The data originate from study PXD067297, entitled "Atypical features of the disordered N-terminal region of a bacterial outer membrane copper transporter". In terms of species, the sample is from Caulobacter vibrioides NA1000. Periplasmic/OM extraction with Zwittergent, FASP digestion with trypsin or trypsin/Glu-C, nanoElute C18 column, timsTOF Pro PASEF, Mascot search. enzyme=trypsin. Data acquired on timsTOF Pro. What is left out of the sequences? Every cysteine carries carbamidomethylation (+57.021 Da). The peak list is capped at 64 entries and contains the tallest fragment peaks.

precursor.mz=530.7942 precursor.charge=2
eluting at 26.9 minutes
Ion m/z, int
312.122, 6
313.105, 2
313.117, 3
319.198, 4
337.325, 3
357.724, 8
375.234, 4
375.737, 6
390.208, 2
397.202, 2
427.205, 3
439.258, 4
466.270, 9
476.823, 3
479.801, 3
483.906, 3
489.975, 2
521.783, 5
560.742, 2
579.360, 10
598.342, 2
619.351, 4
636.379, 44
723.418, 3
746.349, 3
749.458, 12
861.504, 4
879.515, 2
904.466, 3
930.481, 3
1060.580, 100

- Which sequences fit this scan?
  [Gln->pyro-Glu]-QAELGLKYR
Probability: 99%
Competing matches: -

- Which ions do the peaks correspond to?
  b3 (312.122); y6^2 (375.234); y3 (466.270); parent-H2O^2 (521.783); y4 (579.360); y5-NH3 (619.351); y5 (636.379); y6 (749.458)